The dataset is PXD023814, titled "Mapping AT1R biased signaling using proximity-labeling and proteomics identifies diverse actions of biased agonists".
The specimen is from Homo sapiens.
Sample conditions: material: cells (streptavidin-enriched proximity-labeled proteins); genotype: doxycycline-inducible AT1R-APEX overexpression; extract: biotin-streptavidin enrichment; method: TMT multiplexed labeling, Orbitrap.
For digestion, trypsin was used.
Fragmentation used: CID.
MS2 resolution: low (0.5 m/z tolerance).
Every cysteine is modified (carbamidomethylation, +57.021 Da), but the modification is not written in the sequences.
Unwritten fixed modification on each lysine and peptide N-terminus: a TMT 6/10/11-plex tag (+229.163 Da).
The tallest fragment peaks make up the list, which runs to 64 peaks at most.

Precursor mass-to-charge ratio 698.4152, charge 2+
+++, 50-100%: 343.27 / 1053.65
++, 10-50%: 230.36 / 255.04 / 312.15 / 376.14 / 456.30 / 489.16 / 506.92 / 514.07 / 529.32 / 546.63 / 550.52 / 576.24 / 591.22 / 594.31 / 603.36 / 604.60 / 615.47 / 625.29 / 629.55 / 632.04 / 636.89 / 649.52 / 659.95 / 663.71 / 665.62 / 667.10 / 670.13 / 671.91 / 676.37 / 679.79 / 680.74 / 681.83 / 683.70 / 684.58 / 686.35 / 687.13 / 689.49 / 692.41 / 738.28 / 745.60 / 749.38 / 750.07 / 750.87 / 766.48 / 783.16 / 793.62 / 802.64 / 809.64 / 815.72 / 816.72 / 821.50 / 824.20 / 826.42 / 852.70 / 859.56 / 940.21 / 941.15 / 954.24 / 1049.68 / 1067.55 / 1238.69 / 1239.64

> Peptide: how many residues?
The peptide is 10 residues long.

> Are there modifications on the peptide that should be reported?
No.

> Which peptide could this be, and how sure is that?
- ILFYTSLGPR (secure, 99%)

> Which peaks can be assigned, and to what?
y9 1053.65
b1 343.27
p-18^2+ 689.49
y8 940.21
y7 793.62
b2 456.30
b3 603.36
y8 isotope 941.15
y3-17 312.15
y2-17 255.04
b7-18 1049.68
b4 766.48
y5 529.32
b7 1067.55